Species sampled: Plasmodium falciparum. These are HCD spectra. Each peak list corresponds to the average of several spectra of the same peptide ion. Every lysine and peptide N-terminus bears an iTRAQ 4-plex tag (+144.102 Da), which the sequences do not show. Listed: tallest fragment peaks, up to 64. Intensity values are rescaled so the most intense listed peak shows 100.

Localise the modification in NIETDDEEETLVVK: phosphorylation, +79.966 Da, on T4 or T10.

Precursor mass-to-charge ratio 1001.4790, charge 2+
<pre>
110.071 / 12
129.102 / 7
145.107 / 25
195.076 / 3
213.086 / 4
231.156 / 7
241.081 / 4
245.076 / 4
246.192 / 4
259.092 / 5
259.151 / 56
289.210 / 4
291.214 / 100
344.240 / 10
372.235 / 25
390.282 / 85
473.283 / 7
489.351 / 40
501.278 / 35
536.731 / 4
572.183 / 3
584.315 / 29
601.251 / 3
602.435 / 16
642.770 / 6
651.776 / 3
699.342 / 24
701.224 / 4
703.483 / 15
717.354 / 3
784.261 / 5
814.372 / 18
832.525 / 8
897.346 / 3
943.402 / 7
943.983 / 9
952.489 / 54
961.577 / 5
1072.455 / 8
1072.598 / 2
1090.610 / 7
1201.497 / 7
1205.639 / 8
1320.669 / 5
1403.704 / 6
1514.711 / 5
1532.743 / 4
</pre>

T4 is the modified position, so the peptide reads NIET[+79.9663]DDEEETLVVK. y5 at 703.483, y6 at 832.525 and y9 at 1205.639 can be explained by T4 but not by T10.

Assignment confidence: 99%
Peaks accounted for: tag ion 145.107, a1 231.156, int. EE-H2O 241.081, int. DE 245.076, int. EE 259.092, b1 259.151, y1 291.214, a2 344.240, b2 372.235, y2 390.282, a3 473.283, y3 489.351, b3 501.278, b4-H3PO4 584.315, y4 602.435, b5-H3PO4 699.342, y5 703.483, b6-H3PO4 814.372, y6 832.525, b7-H3PO4 943.402, precursor-H3PO4++ 952.489, b8-H3PO4 1072.455, y8-H2O 1072.598, y8 1090.610, b9-H3PO4 1201.497, y9 1205.639, y10 1320.669, y11-H3PO4 1403.704, y12-H3PO4 1532.743